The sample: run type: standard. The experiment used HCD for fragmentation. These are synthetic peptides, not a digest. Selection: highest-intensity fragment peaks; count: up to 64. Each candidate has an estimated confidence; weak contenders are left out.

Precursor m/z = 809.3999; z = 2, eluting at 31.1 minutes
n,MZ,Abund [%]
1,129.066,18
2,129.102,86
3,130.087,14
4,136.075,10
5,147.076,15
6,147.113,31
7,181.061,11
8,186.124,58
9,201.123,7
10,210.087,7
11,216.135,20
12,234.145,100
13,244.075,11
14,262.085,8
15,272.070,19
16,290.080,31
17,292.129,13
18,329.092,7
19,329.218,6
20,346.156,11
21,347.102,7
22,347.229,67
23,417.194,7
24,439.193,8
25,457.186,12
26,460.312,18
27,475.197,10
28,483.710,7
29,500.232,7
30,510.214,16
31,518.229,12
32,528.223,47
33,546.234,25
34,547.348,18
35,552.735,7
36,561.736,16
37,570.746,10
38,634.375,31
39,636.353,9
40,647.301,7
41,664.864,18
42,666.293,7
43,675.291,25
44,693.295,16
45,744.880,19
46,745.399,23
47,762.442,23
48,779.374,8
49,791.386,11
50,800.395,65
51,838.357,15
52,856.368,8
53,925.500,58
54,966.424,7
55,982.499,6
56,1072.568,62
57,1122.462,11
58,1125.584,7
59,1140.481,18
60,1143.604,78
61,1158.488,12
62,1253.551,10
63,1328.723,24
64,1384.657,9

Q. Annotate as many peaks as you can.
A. 234.145 -> y2, 129.102 -> y1-H2O, 1143.604 -> y10, 347.229 -> y3, 800.395 -> parent-H2O 2+, 1072.568 -> y9, 186.124 -> GK internal, 925.500 -> y8, 528.223 -> b5-H2O, 634.375 -> y6, 290.080 -> b2, 147.113 -> y1, 675.291 -> b6-H2O, 546.234 -> b5, 1328.723 -> y12, 762.442 -> y7, 216.135 -> y2-H2O, 272.070 -> b2-H2O, 744.880 -> y13 2+, 460.312 -> y4, 664.864 -> y12 2+, 1140.481 -> b10-H2O, 547.348 -> y5, 838.357 -> b7-H2O, 130.087 -> y1-NH3, 292.129 -> YQ internal, 457.186 -> b4-H2O, 1158.488 -> b10, 346.156 -> C(cam)GK internal, 136.075 -> Imm-Y, 570.746 -> b10-H2O 2+, 1253.551 -> b11-H2O, 475.197 -> b4, 636.353 -> y11 2+, 1384.657 -> b12, 856.368 -> b7, 262.085 -> a2, 201.123 -> SI internal, 1125.584 -> y10-H2O, 329.092 -> b3-H2O, 483.710 -> b8-H2O 2+, 417.194 -> C(cam)GKA internal, 347.102 -> b3, 329.218 -> y3-H2O

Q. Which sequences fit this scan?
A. EC(cam)GKAFYQSSILSK (prob. 99%)